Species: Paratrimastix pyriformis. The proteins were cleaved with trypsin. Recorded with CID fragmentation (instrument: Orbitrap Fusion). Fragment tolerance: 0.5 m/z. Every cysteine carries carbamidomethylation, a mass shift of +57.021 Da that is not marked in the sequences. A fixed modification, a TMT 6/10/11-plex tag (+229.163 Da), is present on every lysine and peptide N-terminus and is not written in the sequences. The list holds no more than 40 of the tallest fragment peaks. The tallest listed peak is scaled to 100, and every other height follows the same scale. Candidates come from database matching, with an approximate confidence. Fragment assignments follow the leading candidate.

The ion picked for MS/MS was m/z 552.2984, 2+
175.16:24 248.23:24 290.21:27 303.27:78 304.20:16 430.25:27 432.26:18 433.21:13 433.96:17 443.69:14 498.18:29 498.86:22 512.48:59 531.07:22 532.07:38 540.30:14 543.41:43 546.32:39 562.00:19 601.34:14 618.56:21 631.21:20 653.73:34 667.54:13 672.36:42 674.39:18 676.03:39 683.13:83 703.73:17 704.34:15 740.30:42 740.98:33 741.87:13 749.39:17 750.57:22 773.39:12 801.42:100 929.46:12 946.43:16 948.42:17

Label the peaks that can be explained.
m/z 175.16: y1
m/z 303.27: y2
m/z 432.26: y3
m/z 674.39: y5
m/z 430.25: b2
m/z 672.36: b4
m/z 801.42: b5
m/z 929.46: b6

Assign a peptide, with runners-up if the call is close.
AELEEQR - very likely